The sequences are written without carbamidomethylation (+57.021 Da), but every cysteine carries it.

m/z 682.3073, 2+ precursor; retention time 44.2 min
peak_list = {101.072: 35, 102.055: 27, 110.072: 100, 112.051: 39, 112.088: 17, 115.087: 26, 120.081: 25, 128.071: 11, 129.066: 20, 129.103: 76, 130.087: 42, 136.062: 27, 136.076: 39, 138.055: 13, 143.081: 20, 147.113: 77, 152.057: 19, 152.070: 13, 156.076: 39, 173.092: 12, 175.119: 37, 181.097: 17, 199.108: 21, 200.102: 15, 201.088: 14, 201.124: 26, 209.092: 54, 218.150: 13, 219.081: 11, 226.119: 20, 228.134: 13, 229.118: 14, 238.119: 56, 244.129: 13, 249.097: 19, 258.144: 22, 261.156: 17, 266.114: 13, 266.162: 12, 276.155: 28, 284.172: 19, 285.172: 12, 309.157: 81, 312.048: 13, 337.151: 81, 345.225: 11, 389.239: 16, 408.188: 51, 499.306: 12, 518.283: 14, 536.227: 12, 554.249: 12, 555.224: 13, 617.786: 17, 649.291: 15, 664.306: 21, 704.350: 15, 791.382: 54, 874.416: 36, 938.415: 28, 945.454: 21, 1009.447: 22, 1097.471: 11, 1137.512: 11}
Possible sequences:
1. EPGAAM(+15.99)SADELEK, 0.99
Modified residues: oxidation on M6
Theoretical neutral mass: 1362.5973 Da
Mass error: +2.0 ppm
Cleavages seen: 10 of 12
Assignments: a1 at 102.06, y1-H2O at 129.10, y1-NH3 at 130.09, y1 at 147.11, a2 at 199.11, int GAA at 200.10, b2-H2O at 209.09, int PGA at 226.12, y2-H2O at 258.14, b3-H2O at 266.11, y2 at 276.16, b4-H2O at 337.15, y3 at 389.24, b5-H2O at 408.19, y4 at 518.28, b6-H2O at 555.22, y12++ at 617.79, y6 at 704.35, y7 at 791.38, y8-CH4SO at 874.42, y8 at 938.42, y9-CH4SO at 945.45, y9 at 1009.45, y11 at 1137.51

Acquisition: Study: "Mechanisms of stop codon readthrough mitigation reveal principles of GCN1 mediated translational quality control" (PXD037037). Organisms in this study: Caenorhabditis elegans and Homo sapiens. Proteins were digested with trypsin. Setup: Q Exactive HF, HCD.